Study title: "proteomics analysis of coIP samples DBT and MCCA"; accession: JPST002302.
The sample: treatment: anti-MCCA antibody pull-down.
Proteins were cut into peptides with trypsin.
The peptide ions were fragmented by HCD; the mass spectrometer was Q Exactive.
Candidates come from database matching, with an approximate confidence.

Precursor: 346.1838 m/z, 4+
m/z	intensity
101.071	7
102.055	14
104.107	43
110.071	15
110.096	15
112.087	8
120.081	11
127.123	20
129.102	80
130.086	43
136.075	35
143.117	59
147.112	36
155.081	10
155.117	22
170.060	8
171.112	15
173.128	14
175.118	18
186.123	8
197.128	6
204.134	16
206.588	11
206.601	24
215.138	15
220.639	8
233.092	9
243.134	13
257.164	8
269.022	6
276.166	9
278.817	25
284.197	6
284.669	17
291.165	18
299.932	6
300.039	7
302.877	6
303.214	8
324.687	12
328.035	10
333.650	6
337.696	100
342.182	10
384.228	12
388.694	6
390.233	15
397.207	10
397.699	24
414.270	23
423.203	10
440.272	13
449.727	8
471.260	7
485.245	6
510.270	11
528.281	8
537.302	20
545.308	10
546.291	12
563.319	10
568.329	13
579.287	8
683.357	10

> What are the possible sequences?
{"GLLEASQDGAHRK": "confident, 99%"}

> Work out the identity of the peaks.
147.112 y1 +K
303.214 y2 +R
440.272 y3 +H
220.639 y3(2+)
568.329 y5 +GA
284.669 y5(2+)
683.357 y6 +D
342.182 y6(2+)
449.727 y8(2+) +SQ
485.245 y9(2+) +A
171.112 b2 +GL
284.197 b3 +L
129.102 y1-H2O
130.086 y1-NH3
397.207 y7-H2O(2+)
397.699 y7-NH3(2+)
143.117 a2
101.071 Q immonium
102.055 E immonium
110.071 H immonium
112.087 R-NH3 immonium

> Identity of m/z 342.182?
m/z 342.182 corresponds to y6(2+), i.e. the last 6 residues (DGAHRK), charge 2+.

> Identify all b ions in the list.
b2 and b3.

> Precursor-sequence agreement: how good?
The m/z calculates to 346.1850, so the error is -3.5 ppm.

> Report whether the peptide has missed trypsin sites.
1, namely after R12.